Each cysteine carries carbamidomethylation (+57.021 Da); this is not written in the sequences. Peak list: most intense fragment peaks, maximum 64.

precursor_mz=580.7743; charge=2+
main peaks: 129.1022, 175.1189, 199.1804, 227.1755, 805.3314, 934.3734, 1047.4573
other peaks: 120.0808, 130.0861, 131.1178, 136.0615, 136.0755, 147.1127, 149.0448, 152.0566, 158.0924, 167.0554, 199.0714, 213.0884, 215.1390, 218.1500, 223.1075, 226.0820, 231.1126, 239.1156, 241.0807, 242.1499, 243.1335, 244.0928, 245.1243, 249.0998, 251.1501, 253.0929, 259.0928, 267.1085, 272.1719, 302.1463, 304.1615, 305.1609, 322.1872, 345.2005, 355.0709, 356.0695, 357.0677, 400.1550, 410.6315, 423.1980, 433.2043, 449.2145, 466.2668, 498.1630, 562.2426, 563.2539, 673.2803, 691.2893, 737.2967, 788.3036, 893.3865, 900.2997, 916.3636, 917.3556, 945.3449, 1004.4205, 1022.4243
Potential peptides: {"LLENEEEER": "firm, 99%"}
Elemental formula: C47H77N13O21
Mass error: -1.4 ppm
Matched intensity: 58%
Bond coverage: 8 of 8
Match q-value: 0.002
Species: Homo sapiens
Order not shown by the fragments: none
Peak assignments: y_7 = 934.3734 | a_2 = 199.1804 | y_6 = 805.3314 | y_1 = 175.1189 | b_2 = 227.1755 | y_8 = 1047.4573 | y_7-H2O = 916.3636 | y_5 = 691.2893 | y_7-NH3 = 917.3556 | y_2 = 304.1615 | y_4 = 562.2426 | y_1-NH3 = 158.0924 | int. LE-CO = 215.1390 | y_3 = 433.2043 | int. EE-H2O = 241.0807 | int. LE = 243.1335 | y_6-NH3 = 788.3036 | y_5-H2O = 673.2803 | int. EN = 244.0928 | int. EE = 259.0928 | int. EN-H2O = 226.0820

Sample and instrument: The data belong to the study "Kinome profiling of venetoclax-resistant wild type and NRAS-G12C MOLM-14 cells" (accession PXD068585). Sample source (organism): Homo sapiens. Recorded for this sample: strain: MOLM-14; material: cells; genotype: NRAS G12C; extract: multiplexed kinase inhibitor bead enrichment. Enzymatic digestion was performed using trypsin. Precursors were fragmented using HCD; instrument: Q Exactive HF.